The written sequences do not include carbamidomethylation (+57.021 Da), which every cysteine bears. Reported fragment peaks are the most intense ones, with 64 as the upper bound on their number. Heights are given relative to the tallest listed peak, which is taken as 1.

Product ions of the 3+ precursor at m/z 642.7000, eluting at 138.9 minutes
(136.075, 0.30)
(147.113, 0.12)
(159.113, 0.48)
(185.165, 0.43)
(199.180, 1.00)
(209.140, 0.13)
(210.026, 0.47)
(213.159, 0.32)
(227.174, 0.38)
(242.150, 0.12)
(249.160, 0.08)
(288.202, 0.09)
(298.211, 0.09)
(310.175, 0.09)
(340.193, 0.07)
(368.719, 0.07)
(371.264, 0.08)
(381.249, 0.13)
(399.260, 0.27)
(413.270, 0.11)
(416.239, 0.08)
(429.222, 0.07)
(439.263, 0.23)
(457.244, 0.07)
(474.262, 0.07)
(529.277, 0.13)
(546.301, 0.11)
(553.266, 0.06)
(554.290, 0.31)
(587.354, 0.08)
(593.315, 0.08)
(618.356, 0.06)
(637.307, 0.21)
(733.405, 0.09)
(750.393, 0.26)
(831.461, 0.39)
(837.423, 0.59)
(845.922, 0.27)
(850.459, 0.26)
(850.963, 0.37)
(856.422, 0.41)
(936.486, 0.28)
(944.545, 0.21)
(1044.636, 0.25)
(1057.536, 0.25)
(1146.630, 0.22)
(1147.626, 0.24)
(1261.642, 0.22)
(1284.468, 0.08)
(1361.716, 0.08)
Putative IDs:
#1 LLPNKVDPLVSLMMVEK (confidence 0.99)
Monoisotopic mass: 1925.0730 Da; Mass error: +2.7 ppm; Cleavages seen: 9 of 16; Precursor neutral mass: 1925.078 Da
Peak assignments:
147.113	y1+
637.307	y5+
750.393	y6+
837.423	y7+
936.486	y8+
1146.630	y10+
1261.642	y11+
850.459	y15++
227.174	b2+
439.263	b8++
199.180	a2+
457.244	int(NKVD)
554.290	int(PNKVD)
850.963	y15++ isotope
1147.626	y10+ isotope

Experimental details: The sample is from Caenorhabditis elegans. Recorded for this sample: material: whole worms; extract: tryptic digest of worm lysate. Protein cleavage by trypsin. What were the spectra measured on? Q Exactive.